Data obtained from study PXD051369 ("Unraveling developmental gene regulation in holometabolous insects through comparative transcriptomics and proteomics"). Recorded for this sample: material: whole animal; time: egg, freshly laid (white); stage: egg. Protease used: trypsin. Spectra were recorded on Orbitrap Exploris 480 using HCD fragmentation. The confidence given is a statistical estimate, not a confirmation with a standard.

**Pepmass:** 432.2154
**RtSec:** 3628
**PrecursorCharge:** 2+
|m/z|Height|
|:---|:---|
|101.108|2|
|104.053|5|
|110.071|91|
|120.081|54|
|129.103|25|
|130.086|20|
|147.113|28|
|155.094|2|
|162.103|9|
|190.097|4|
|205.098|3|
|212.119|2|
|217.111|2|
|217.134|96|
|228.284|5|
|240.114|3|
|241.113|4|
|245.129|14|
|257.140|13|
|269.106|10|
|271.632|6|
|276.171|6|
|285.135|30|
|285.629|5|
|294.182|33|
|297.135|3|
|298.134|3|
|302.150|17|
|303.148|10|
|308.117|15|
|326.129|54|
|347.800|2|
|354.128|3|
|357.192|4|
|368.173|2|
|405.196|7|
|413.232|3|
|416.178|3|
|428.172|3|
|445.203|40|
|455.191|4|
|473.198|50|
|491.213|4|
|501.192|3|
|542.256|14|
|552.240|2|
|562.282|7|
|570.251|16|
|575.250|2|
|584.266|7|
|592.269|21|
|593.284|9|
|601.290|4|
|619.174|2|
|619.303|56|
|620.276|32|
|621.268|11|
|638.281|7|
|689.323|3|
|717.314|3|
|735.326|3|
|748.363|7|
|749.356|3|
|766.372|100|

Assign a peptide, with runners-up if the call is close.
PFGMHFK
Confidence in the match: probable

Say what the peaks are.
101.11 [imm K]; 104.05 [imm M]; 110.07 [imm H]; 120.08 [imm F]; 129.10 [y(1)-H2O]; 130.09 [y(1)-NH3]; 147.11 [y(1)]; 205.10 [internal FG]; 217.13 [a(2)]; 241.11 [internal MH-CO]; 245.13 [b(2)]; 257.14 [internal HF-CO]; 269.11 [internal MH]; 276.17 [y(2)-H2O]; 285.14 [internal HF]; 285.63 [b(5)^2]; 294.18 [y(2)]; 302.15 [b(3)]; 326.13 [internal GMH]; 413.23 [y(3)-H2O]; 416.18 [internal MHF]; 473.20 [internal FGMH]; 542.26 [a(5)]; 552.24 [b(5)-H2O]; 562.28 [y(4)]; 570.25 [b(5)]; 619.30 [y(5)]; 689.32 [a(6)]; 717.31 [b(6)]; 766.37 [y(6)]